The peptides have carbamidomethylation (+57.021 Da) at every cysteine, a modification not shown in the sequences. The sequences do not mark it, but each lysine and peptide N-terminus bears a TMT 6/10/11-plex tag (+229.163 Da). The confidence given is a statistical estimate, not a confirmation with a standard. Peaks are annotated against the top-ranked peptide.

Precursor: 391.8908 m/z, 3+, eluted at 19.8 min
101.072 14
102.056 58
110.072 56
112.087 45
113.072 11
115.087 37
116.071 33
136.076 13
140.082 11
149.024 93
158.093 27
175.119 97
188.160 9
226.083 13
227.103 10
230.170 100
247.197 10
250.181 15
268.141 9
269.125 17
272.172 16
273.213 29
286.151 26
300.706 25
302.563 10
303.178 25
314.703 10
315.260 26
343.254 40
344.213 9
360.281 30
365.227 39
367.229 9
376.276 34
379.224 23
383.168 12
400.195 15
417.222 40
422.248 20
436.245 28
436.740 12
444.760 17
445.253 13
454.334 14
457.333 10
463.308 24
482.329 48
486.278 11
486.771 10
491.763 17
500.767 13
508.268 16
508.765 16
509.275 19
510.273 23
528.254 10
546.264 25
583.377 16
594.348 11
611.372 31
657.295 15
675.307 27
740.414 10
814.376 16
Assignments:
* 101.072 = imm Q
* 102.056 = imm E
* 112.087 = imm R-NH3
* 158.093 = y1-NH3+
* 175.119 = y1+
* 230.170 = tag ion
* 250.181 = b2++
* 286.151 = y2-NH3+
* 303.178 = y2+
* 314.703 = b3++
* 315.260 = a1+
* 343.254 = b1+
* 379.224 = b4++
* 400.195 = y3-NH3+
* 417.222 = y3+
* 436.245 = b5++
* 482.329 = b2-NH3+
* 491.763 = b6-NH3++
* 528.254 = y4-H2O+
* 546.264 = y4+
* 611.372 = b3-NH3+
* 657.295 = y5-H2O+
* 675.307 = y5+
* 740.414 = b4-NH3+
* 814.376 = y6-NH3+
Best hit: LREENQR
Estimated confidence: very high
Monoisotopic mass: 1172.6465 Da
Precursor mass error: +3.5 ppm
Intensity explained: 50%
Bonds covered: 6 of 6
Protein: Rab-interacting lysosomal protein (Rilp, Q5ND29)
Residues: 90-96
Taxon: Mus musculus
Neutral mass: 1172.651 Da
Order not fixed by the main ion series: none

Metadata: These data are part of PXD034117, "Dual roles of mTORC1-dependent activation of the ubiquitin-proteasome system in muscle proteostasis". The material is from Mus musculus. Gastrocnemius or tibialis anterior lysed in SDC, trypsin digested, TMT 10-plex labeled, high-pH fractionated into 12 fractions; nanoLC (EASY-nLC 1000, C18, 90 min gradient) on Q Exactive HF, HCD. The sample: material: skeletal muscle. Digestion of the proteins employed trypsin. Instrument used: Q Exactive HF.